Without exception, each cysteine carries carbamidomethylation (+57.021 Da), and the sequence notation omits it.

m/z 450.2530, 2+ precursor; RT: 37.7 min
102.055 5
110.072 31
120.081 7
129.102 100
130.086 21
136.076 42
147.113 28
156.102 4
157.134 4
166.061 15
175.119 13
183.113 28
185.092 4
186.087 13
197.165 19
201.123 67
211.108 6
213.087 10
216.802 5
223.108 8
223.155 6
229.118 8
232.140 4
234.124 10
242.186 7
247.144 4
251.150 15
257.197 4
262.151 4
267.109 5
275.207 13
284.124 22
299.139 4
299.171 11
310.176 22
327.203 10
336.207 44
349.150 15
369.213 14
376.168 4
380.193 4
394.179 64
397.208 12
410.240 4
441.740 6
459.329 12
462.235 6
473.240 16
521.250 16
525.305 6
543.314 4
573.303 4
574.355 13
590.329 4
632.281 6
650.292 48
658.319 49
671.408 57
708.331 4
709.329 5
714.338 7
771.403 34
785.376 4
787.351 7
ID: KIYNAYK
Match probability: 50%
Alternative assignments: KIGQYYK (confidence 10%)
Neutral mass: 898.491 Da
Ions assigned, taking the likeliest candidate: 147.113: y(1); 310.176: y(2); 658.319: y(5); 771.403: y(6); 242.186: b(2); 590.329: b(5); 129.102: y(1)-H2O; 130.086: y(1)-NH3; 573.303: b(5)-NH3; 441.740: precursor-NH3²⁺; 349.150: int(YNA); 462.235: int(IYNA); 136.076: imm. Y

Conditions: Experimental condition: organism: microbial mat metagenome (Epsilon- and Gammaproteobacteria); material: filamentous microbial biofilm; setting: shallow-water marine gas vent, about 3 m depth; extract: total protein, Laemmli buffer and urea, in-gel trypsin digest; method: label-free nanoLC-MS/MS, C18, Q Exactive HF, data-dependent acquisition. The enzyme used for digestion was trypsin.